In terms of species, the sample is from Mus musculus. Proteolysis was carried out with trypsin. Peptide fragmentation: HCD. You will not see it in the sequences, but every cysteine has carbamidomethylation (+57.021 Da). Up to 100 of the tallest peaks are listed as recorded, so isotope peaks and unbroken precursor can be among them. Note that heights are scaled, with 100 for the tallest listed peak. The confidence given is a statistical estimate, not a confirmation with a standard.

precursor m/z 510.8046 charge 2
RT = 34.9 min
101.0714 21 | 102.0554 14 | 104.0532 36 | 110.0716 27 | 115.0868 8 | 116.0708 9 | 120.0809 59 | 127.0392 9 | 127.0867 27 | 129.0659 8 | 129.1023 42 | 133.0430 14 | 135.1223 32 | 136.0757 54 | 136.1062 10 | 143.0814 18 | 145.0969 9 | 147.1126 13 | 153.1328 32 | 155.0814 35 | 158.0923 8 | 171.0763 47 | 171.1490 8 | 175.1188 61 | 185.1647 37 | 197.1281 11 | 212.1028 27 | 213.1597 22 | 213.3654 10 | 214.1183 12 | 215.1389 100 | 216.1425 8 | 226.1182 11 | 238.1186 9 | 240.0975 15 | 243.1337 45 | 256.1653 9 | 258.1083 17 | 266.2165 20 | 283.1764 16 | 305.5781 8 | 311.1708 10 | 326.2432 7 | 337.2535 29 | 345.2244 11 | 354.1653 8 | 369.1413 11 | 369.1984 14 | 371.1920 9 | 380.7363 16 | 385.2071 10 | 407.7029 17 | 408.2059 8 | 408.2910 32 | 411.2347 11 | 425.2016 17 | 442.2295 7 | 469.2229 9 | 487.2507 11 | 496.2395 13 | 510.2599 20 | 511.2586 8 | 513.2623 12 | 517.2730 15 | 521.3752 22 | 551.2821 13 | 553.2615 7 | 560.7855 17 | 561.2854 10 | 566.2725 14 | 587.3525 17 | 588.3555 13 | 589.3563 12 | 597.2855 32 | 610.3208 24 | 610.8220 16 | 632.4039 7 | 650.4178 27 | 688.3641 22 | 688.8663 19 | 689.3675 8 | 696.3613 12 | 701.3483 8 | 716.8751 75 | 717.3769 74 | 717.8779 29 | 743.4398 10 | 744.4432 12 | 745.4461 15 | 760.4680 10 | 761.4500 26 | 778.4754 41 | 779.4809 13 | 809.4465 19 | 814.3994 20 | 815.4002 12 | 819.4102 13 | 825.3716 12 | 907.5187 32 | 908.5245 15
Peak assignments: imm. Q (101.0714), imm. E (102.0554), y1-H2O (135.1223), y1-NH3 (136.1062), y1 (153.1328), a2 (215.1389), a2 isotope (216.1425), b2 (243.1337), internal-LAA (256.1653), y2 (266.2165), y3 (337.2535), b3-NH3 (354.1653), b3 (371.1920), y7-H2O^2 (380.7363), internal-ELAA (385.2071), y4 (408.2910), internal-QELA (442.2295), y5 (521.3752), y6-H2O (632.4039), y6 (650.4178), y7-H2O (760.4680), y7-NH3 (761.4500), y7 (778.4754), y7 isotope (779.4809), y8 (907.5187), y8 isotope (908.5245)
Top hit: IEQELAAIK(+6.02)
Estimated confidence: 0.99
Modifications: a heavy SILAC label on K9 | Formula: C39[13C]6H79N11O15 | Monoisotopic mass: 1019.5958 Da | Error: -1.2 ppm | Cleavages seen: 8 of 8 | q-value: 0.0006 | Protein match: Collagen alpha-1(XII) chain (Col12a1, Q60847) | Neutral mass: 1019.595 Da | Stretches of unproven order: none